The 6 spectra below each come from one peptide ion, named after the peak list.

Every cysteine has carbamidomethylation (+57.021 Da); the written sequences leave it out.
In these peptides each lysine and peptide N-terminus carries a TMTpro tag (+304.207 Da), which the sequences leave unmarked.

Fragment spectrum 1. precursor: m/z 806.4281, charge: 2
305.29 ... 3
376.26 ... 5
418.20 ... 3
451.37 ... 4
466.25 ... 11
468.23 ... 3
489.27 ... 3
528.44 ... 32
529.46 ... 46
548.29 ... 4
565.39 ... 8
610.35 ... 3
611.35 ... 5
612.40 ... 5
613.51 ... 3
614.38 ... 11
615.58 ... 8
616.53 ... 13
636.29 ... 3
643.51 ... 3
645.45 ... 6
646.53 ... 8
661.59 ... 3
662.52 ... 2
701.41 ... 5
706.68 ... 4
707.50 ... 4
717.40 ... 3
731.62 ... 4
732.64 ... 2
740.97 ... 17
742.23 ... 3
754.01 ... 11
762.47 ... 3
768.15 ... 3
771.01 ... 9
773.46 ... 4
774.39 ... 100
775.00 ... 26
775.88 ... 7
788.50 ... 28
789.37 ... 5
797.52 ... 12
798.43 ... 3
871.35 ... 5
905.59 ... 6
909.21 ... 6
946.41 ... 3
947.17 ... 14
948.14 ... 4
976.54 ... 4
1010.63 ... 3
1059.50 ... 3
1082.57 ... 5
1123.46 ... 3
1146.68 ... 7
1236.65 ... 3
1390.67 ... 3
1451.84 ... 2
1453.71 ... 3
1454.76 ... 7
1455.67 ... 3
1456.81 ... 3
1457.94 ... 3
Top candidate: ALM(+15.99)APNLDSFGR
Assignment confidence: fairly high
Competing matches: none
Modifications: oxidation on M3 | Monoisotopic mass: 1610.8411 Da | Explained intensity: 11% | Cleavages seen: 5 of 11 | Neutral mass: 1610.842 Da | Residues the ladder does not order: P5-D8, S9-R12
Interpreted peaks:
y4 466.25
y8 905.59
y9 +A 976.54
y10 +M(+15.99) 1123.46
y11 +L 1236.65
b1 +A 376.26
b2 +L 489.27
b3 +M(+15.99) 636.29
b4 +A 707.50
b8 1146.68
p-18(2+) 797.52

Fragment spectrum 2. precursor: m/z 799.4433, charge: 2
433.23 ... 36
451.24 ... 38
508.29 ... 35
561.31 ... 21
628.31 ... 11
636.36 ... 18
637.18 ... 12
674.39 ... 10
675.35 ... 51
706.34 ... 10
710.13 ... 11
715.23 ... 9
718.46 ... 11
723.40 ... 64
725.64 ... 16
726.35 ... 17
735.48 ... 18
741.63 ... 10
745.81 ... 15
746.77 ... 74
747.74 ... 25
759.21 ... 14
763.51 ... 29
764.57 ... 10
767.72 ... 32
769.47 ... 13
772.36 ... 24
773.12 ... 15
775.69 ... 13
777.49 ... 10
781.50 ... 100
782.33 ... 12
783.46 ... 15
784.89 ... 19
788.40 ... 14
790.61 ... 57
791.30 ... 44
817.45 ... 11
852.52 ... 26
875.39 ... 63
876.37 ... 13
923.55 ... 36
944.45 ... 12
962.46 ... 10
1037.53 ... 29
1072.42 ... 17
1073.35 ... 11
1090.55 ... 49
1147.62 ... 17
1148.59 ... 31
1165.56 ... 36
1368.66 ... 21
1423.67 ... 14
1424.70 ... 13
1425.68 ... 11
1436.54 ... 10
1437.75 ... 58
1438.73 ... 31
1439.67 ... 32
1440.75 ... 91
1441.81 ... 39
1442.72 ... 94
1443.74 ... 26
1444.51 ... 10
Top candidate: QQNAESQGK
Assignment confidence: high
Competing matches: none
Modifications: only the fixed ones | Monoisotopic mass: 1596.8717 Da | Explained intensity: 37% | Cleavages seen: 8 of 8 | Neutral mass: 1596.872 Da | Residues the ladder does not order: none
Interpreted peaks:
y1 +K 451.24
y2 +G 508.29
y3 +Q 636.36
y4 +S 723.40
y5 +E 852.52
y6 +A 923.55
y7 +N 1037.53
y8 +Q 1165.56
b1 +Q 433.23
b2 +Q 561.31
b3 +N 675.35
b5 +AE 875.39
b6 +S 962.46
b7 +Q 1090.55
y4-17 706.34
b6-18 944.45
b7-18 1072.42
b8 or y8-18 1147.62
p-18(2+) 790.61
b5 M+1 876.37
b7-18 M+1 1073.35

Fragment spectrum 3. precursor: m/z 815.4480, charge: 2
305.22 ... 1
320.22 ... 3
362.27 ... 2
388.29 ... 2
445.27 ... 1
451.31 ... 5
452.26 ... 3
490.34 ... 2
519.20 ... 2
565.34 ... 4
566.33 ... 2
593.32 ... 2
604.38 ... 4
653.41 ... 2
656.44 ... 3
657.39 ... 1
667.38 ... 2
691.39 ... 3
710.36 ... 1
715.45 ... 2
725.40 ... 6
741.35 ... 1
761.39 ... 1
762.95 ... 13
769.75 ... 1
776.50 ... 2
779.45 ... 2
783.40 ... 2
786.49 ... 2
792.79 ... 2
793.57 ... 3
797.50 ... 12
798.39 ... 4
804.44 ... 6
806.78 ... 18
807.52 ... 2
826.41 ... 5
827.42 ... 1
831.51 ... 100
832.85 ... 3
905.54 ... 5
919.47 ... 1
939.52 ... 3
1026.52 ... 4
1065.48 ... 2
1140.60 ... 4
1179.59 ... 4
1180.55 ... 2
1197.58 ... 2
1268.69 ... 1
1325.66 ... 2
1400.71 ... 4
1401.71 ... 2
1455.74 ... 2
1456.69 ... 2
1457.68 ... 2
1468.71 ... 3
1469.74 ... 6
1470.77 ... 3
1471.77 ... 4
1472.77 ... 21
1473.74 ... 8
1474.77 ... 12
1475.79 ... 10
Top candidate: GQNSLTCNK
Assignment confidence: high
Competing matches: none
Modifications: only the fixed ones | Monoisotopic mass: 1628.8801 Da | Explained intensity: 24% | Cleavages seen: 8 of 8 | Neutral mass: 1628.881 Da | Residues the ladder does not order: none
Interpreted peaks:
y1 +K 451.31
y2 +N 565.34
y3 +C 725.40
y4 +T 826.41
y5 +L 939.52
y6 +S 1026.52
y7 +N 1140.60
b1 +G 362.27
b2 +Q 490.34
b3 +N 604.38
b4 +S 691.39
b5 +L 804.44
b6 +T 905.54
b7 +C 1065.48
b8 +N 1179.59
a5 776.50
p-18(2+) 806.78
y2 M+1 566.33
y4 M+1 827.42
b8 M+1 1180.55

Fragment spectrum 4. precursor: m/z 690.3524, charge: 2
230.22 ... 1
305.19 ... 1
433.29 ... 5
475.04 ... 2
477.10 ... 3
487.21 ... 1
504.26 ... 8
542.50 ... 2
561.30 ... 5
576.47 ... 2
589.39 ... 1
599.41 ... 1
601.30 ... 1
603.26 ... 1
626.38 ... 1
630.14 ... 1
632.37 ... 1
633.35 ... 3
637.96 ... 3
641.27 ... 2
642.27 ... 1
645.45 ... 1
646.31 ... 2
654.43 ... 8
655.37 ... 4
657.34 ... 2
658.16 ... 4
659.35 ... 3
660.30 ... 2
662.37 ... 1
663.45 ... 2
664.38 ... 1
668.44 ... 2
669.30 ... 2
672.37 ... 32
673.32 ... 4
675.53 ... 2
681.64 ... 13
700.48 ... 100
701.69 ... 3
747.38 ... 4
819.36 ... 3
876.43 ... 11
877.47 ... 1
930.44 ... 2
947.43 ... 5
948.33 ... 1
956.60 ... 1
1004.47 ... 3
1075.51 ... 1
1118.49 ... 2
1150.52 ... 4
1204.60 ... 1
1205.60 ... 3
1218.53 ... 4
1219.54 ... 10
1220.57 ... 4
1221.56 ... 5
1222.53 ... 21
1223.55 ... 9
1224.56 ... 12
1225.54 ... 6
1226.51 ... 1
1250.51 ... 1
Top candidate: QQWEQNSR
Assignment confidence: fairly high
Competing matches: none
Modifications: only the fixed ones | Monoisotopic mass: 1378.6914 Da | Explained intensity: 18% | Cleavages seen: 6 of 7 | Neutral mass: 1378.690 Da | Residues the ladder does not order: N6-S7
Interpreted peaks:
y4 504.26
y5 +E 633.35
y6 +W 819.36
y7 +Q 947.43
b1 +Q 433.29
b2 +Q 561.30
b3 +W 747.38
b4 +E 876.43
b5 +Q 1004.47
b7 +NS 1205.60
p-18(2+) 681.64
b4 M+1 877.47
y7 M+1 948.33

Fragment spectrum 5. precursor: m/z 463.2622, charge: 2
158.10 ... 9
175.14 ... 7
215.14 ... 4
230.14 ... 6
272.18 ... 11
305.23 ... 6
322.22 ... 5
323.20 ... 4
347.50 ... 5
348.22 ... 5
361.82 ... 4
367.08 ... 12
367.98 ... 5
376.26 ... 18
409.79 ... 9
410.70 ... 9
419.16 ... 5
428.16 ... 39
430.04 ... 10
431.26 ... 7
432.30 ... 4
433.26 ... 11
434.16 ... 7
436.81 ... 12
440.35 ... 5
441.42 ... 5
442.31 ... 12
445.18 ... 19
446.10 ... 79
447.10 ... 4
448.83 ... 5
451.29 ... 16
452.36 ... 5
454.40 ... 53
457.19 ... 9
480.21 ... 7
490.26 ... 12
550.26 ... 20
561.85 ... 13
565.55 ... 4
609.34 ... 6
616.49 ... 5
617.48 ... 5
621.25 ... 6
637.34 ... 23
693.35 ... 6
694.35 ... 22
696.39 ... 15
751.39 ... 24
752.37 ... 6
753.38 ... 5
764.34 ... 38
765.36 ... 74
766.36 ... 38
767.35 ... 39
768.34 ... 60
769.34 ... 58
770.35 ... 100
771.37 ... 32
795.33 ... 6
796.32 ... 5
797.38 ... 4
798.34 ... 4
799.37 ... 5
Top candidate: AGGFGGR
Assignment confidence: high
Competing matches: none
Modifications: only the fixed ones | Monoisotopic mass: 924.5102 Da | Explained intensity: 22% | Cleavages seen: 6 of 6 | Neutral mass: 924.510 Da | Residues the ladder does not order: none
Interpreted peaks:
y1 +R 175.14
y6 550.26
b1 +A 376.26
b2 +G 433.26
b3 +G 490.26
b4 +F 637.34
b5 +G 694.35
b6 +G 751.39
y1-17 158.10
y2-17 215.14
y3-17 272.18
y4-17 419.16
a1 348.22
a4 609.34
p-18(2+) 454.40
b6 M+1 752.37

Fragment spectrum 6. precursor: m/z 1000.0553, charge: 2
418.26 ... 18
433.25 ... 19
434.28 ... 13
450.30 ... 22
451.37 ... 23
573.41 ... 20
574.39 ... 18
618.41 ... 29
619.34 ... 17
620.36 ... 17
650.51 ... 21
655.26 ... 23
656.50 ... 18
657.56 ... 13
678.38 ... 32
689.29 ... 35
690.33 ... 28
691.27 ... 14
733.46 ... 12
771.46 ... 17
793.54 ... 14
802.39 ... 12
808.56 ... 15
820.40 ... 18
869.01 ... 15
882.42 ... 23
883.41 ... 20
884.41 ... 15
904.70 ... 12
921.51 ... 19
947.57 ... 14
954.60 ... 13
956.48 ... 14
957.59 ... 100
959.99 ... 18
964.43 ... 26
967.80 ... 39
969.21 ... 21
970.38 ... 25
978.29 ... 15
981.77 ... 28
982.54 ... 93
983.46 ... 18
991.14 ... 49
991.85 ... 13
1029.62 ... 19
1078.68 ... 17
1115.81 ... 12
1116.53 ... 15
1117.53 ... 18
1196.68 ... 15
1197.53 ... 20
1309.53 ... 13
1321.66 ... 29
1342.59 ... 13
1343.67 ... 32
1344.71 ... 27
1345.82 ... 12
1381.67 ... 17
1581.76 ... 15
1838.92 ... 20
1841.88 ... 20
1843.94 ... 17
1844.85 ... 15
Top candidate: LAEMSLEQDNIK
Assignment confidence: high
Competing matches: none
Modifications: only the fixed ones | Monoisotopic mass: 1998.0953 Da | Explained intensity: 21% | Cleavages seen: 6 of 11 | Neutral mass: 1998.096 Da | Residues the ladder does not order: A2-E3, M4-E7, N10-I11
Interpreted peaks:
y1 +K 451.37
y3 +NI 678.38
y4 +D 793.54
y5 +Q 921.51
y9 1381.67
y11 +AE 1581.76
b1 +L 418.26
b3 +AE 618.41
b7 1078.68
b9 +QD 1321.66
y1-18 433.25
a5 808.56
p-18(2+) 991.14

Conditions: Species: Homo sapiens. Biotin-labelled proteins captured on streptavidin magnetic beads, eluted by boiling, digested, TMT labelled, peptides fractionated; LC-MS/MS on Q Exactive Orbitrap. Recorded for this sample: strain: HEK293; material: streptavidin pulldown of cell lysate; extract: biotinylated proteins (BASU proximity labelling, streptavidin enrichment); mixed conditions: ZIKV sfRNA-BoxB or control RNA motif, Zika virus or mock infection. Cleaved with trypsin. Run on Q Exactive HF, fragmented with CID. Fragment tolerance: 0.5 m/z.